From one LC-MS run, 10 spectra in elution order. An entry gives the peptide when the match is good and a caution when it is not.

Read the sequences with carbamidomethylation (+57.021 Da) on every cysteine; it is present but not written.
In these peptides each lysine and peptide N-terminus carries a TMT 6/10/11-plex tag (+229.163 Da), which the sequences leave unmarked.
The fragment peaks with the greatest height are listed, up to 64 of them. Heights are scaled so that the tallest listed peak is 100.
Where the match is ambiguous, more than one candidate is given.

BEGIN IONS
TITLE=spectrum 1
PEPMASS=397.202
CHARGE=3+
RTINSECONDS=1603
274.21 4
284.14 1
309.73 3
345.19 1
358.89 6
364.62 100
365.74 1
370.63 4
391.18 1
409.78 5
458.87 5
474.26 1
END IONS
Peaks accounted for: [(364.62, "precursor-H3PO4+++"), (358.89, "b3++"), (458.87, "b5++"), (409.78, "b5-H3PO4++"), (274.21, "y2"), (309.73, "b3-H3PO4++")]
Rank 1: RYS[Phospho]AEVR (near certain, 98%)
Modifications: phosphorylation on S3 | Cleavages seen: 2 of 6 | Protein: Capping protein inhibiting regulator of actin like (Cracdl, E9Q3M9) | Precursor neutral mass: 1188.584 Da

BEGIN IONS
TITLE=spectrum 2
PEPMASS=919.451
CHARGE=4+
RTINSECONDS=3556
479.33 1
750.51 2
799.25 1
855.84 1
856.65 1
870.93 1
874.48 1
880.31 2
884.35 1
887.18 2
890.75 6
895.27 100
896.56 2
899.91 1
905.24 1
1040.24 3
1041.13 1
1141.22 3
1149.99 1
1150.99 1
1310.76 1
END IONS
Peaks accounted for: [(895.27, "precursor-H3PO4++++"), (1040.24, "b16++"), (887.18, "y19-H3PO4+++")]
Rank 1: AEDEGSTEEGGKADEDKS[Phospho]DAEGKPAR (toss-up, 40%); alternatively AEDEGS[Phospho]TEEGGKADEDKSDAEGKPAR (long shot, 15%); alternatively AEDEGST[Phospho]EEGGKADEDKSDAEGKPAR (long shot, 5%)
Precursor neutral mass: 3673.775 Da

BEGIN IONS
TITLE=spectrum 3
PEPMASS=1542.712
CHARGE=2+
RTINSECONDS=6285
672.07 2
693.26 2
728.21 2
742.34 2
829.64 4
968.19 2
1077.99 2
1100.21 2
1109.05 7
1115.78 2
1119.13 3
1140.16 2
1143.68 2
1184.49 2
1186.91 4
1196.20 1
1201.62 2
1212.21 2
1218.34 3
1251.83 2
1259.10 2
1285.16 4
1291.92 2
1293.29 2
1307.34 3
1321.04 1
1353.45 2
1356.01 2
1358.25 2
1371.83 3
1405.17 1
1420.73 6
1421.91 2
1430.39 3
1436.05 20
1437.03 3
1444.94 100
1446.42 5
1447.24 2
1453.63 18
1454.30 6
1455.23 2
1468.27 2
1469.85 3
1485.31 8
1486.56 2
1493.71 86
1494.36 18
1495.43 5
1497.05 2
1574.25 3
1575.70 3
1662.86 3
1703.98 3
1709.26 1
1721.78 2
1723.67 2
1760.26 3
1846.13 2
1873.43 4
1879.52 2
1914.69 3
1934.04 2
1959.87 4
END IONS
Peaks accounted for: [(1444.94, "b6"), (1493.71, "precursor-H3PO4++"), (1420.73, "b18-H3PO4++"), (1186.91, "b4"), (829.64, "b3"), (1760.26, "b9"), (1574.25, "b7"), (1291.92, "b16-H3PO4++")]
Rank 1: KLEKEEEEGISQES[Phospho]S[Phospho]EEEQ (likely, 75%); alternatively KLEKEEEEGIS[Phospho]QES[Phospho]SEEEQ (long shot, 10%); alternatively KLEKEEEEGIS[Phospho]QESS[Phospho]EEEQ (long shot, 10%)
Precursor neutral mass: 3083.409 Da

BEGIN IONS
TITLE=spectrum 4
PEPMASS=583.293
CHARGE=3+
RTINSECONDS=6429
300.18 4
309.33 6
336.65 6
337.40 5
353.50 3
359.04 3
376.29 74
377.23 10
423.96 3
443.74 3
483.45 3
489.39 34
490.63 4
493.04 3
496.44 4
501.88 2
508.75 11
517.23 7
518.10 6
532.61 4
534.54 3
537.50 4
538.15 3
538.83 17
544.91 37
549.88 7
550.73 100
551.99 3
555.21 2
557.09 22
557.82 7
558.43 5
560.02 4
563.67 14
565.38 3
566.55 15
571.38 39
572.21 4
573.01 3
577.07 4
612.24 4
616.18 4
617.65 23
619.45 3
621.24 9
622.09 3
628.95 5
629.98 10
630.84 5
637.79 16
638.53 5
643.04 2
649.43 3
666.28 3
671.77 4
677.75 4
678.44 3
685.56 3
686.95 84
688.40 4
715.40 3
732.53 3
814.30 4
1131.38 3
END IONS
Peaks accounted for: [(550.73, "precursor-H3PO4+++"), (686.95, "b10++"), (376.29, "y1 or a2"), (571.38, "b3"), (489.39, "y2"), (617.65, "y3"), (637.79, "b10-H3PO4++"), (566.55, "b8++"), (621.24, "b9-H2O++"), (572.21, "b3 isotope"), (496.44, "y7++"), (814.30, "b5"), (1131.38, "b8")]
Rank 1: SSS[Phospho]WGSTEQLK (toss-up, 40%); alternatively SS[Phospho]SWGSTEQLK (long shot, 35%); alternatively S[Phospho]SSWGSTEQLK (long shot, 10%); alternatively SSSWGS[Phospho]TEQLK (long shot, 5%)
Protein: Protein FAM117B (Fam117b, Q3U3E2) | Precursor neutral mass: 1746.857 Da

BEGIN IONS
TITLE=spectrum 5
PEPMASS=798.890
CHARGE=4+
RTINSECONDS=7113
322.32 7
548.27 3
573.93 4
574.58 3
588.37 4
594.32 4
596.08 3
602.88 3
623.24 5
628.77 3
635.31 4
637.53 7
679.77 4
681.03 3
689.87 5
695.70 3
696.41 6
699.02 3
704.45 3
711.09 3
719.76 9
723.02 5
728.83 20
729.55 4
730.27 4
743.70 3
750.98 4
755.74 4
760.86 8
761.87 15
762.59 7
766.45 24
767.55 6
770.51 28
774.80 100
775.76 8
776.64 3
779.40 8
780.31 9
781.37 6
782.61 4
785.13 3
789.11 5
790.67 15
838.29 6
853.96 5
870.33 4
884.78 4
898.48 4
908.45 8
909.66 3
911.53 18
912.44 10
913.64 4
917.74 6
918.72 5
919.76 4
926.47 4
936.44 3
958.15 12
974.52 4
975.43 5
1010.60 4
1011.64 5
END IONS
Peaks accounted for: [(774.80, "precursor-H3PO4++++"), (911.53, "y7 or y16++"), (761.87, "b17+++"), (958.15, "b22+++"), (780.31, "y6-H2O"), (637.53, "b8-H3PO4++"), (322.32, "y2"), (635.31, "y5"), (1010.60, "y8"), (711.09, "b9-H3PO4++"), (548.27, "y4")]
Rank 1: KNVTESSS[Phospho]FSGGDNPHVLYSPEFR (long shot, 35%); alternatively KNVTESSSFS[Phospho]GGDNPHVLYSPEFR (long shot, 20%); alternatively KNVTESS[Phospho]SFSGGDNPHVLYSPEFR (long shot, 15%); alternatively KNVTES[Phospho]SSFSGGDNPHVLYSPEFR (long shot, 15%)
Protein: Myelin-associated glycoprotein (Mag, P20917) | Precursor neutral mass: 3191.531 Da

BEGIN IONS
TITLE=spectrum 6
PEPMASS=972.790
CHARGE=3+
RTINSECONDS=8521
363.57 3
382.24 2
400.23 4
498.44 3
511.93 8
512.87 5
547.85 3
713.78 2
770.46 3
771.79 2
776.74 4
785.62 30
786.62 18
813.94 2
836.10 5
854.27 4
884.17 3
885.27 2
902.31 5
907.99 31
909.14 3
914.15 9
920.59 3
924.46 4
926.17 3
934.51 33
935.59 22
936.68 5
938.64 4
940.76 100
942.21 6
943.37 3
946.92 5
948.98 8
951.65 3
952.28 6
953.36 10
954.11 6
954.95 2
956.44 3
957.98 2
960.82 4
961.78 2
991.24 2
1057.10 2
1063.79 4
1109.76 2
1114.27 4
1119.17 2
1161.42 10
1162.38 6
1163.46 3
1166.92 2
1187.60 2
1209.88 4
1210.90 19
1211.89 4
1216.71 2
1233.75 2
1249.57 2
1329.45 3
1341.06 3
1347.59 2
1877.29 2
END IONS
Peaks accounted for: [(785.62, "y14++"), (1161.42, "y20++ or y21-H3PO4++"), (511.93, "y9++"), (952.28, "b6-H3PO4"), (400.23, "b2-H3PO4"), (1329.45, "b9-H2O"), (1347.59, "b9"), (991.24, "b16-H3PO4++"), (1249.57, "b9-H3PO4")]
Rank 1: TS[Phospho]PCQS[Phospho]PTVPEYSAPSLPIRPSR (likely, 80%); alternatively T[Phospho]SPCQS[Phospho]PTVPEYSAPSLPIRPSR (long shot, 5%)
Protein: Synaptojanin-1 (Synj1, Q8CHC4) | Precursor neutral mass: 2915.348 Da

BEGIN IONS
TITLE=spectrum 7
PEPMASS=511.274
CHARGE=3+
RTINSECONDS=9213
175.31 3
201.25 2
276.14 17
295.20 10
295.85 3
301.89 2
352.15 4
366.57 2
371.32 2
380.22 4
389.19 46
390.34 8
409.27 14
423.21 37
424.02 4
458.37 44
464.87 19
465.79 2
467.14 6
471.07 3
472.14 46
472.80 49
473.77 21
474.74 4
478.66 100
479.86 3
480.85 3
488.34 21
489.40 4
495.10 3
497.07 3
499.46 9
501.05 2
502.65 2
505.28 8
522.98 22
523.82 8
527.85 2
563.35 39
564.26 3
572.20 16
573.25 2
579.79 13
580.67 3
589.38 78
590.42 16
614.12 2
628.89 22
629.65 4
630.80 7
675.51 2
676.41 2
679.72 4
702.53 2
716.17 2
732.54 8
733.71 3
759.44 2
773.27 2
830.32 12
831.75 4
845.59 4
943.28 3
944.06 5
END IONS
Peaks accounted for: [(478.66, "precursor-H3PO4+++"), (589.38, "y5"), (389.19, "y3"), (472.14, "b7++"), (563.35, "b9-H2O++"), (423.21, "b7-H3PO4++"), (628.89, "b10++"), (522.98, "b8++"), (488.34, "y4"), (276.14, "y2"), (590.42, "y5 isotope"), (572.20, "b9++"), (579.79, "b10-H3PO4++"), (830.32, "b6"), (295.20, "y5++"), (390.34, "y3 isotope"), (489.40, "y4 isotope"), (380.22, "y7++"), (943.28, "b7"), (716.17, "b4"), (759.44, "y7"), (702.53, "y6")]
Rank 1: TAS[Phospho]FGGITVLTR (likely, 75%); alternatively T[Phospho]ASFGGITVLTR (long shot, 25%)
Protein: cAMP-regulated phosphoprotein 21 (Arpp21, Q9DCB4) | Precursor neutral mass: 1530.800 Da

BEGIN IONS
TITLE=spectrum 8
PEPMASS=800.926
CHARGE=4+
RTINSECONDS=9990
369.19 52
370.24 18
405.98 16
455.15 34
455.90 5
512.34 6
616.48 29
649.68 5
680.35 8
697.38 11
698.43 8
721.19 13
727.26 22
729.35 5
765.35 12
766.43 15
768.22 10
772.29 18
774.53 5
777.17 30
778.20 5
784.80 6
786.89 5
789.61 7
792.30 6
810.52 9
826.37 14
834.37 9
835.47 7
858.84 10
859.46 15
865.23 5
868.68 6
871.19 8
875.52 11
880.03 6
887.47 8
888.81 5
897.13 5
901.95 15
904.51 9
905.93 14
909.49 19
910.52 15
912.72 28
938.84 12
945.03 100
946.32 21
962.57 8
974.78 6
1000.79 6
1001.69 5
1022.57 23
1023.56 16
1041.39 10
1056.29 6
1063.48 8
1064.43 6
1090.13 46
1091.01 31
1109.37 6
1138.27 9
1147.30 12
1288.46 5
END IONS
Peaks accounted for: [(369.19, "y3"), (1090.13, "y17++"), (455.15, "b8++"), (912.72, "y13++"), (1022.57, "b9"), (727.26, "y17+++"), (909.49, "b8"), (370.24, "y3 isotope"), (1023.56, "b9 isotope"), (766.43, "b15-H3PO4++"), (905.93, "b17-H2O++"), (697.38, "b6"), (858.84, "b16++"), (1041.39, "y16++ or y17-H3PO4++"), (810.52, "b7"), (680.35, "b6-NH3 or b13-H2O++"), (786.89, "y11++")]
Rank 1: AAGPGNLVLPGSLT[Phospho]ASLECVKEEPPR (toss-up, 45%); alternatively AAGPGNLVLPGSLTAS[Phospho]LECVKEEPPR (long shot, 30%); alternatively AAGPGNLVLPGS[Phospho]LTASLECVKEEPPR (long shot, 15%)
Protein: APC membrane recruitment protein 2 (Amer2, Q8CCJ4) | Precursor neutral mass: 3199.675 Da

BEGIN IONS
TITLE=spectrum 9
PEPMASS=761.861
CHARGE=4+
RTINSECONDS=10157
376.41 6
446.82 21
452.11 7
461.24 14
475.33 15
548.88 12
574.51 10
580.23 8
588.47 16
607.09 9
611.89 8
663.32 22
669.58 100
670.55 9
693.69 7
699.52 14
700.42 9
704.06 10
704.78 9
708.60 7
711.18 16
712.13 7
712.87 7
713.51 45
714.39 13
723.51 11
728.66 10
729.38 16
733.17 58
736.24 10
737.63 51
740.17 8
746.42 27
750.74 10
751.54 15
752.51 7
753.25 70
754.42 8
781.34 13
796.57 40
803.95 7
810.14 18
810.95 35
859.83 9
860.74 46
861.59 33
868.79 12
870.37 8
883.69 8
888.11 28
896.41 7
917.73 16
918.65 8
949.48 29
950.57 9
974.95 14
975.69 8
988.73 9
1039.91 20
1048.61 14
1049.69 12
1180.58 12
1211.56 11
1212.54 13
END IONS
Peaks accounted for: [(669.58, "y11++"), (753.25, "b5"), (737.63, "precursor-H3PO4++++"), (860.74, "y14++"), (713.51, "b11++"), (949.48, "b7"), (588.47, "y6"), (917.73, "y15++"), (974.95, "y16++"), (1048.61, "y17++"), (699.52, "y17+++"), (1211.56, "b9"), (574.51, "y14+++"), (950.57, "b7 isotope"), (754.42, "b5 isotope")]
Rank 1: GMYDGPVFDLTTT[Phospho]PKGGT[Phospho]PAGSTR (toss-up, 45%); alternatively GMYDGPVFDLTT[Phospho]TPKGGT[Phospho]PAGSTR (long shot, 15%); alternatively GMYDGPVFDLT[Phospho]TTPKGGT[Phospho]PAGSTR (long shot, 5%); alternatively GMYDGPVFDLTT[Phospho]T[Phospho]PKGGTPAGSTR (long shot, 5%)
Precursor neutral mass: 3043.415 Da

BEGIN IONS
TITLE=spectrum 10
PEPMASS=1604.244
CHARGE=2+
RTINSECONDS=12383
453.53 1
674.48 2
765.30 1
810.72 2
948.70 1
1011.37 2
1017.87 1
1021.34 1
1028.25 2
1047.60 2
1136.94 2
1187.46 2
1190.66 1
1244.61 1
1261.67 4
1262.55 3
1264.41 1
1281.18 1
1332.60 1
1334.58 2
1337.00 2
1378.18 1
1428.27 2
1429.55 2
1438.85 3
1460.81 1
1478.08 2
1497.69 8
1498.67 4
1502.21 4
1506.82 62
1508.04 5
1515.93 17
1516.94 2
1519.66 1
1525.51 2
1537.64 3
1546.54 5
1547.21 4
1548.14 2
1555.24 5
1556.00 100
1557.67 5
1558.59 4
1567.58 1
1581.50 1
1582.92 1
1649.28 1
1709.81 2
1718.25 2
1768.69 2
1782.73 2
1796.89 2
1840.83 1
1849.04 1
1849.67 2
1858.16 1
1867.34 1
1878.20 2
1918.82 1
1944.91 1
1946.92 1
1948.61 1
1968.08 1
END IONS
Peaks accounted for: [(1557.67, "y15-H3PO4"), (1261.67, "y11"), (1558.59, "y15-H3PO4 isotope"), (1262.55, "y11 isotope")]
Rank 1: RLS[Phospho]LESEGANEGAT[Phospho]AAPELSALEEAFR (long shot, 35%); alternatively RLSLES[Phospho]EGANEGAT[Phospho]AAPELSALEEAFR (long shot, 30%); alternatively RLS[Phospho]LES[Phospho]EGANEGATAAPELSALEEAFR (long shot, 20%)
Protein: Tubulin polymerization-promoting protein (Tppp, Q7TQD2) | Precursor neutral mass: 3206.473 Da

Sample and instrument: Biological source: Mus musculus. The study asks how striatal RasGRP1 contributes to L-DOPA-induced dyskinesia in a 6-hydroxydopamine lesioned mouse model of Parkinson disease. Striatum from wild type and RasGRP1 knockout mice treated with L-DOPA was analysed by TMT-labelled phosphoproteomics, with both genotypes multiplexed in each plex. Sample conditions: material: striatum; treatment: L-DOPA; extract: phosphopeptide enrichment (Fe-NTA). Proteolytic enzyme: trypsin. The peptide ions were fragmented by CID; the mass spectrometer was Orbitrap Fusion. Fragments were measured at unit resolution, so match them within 0.5 m/z.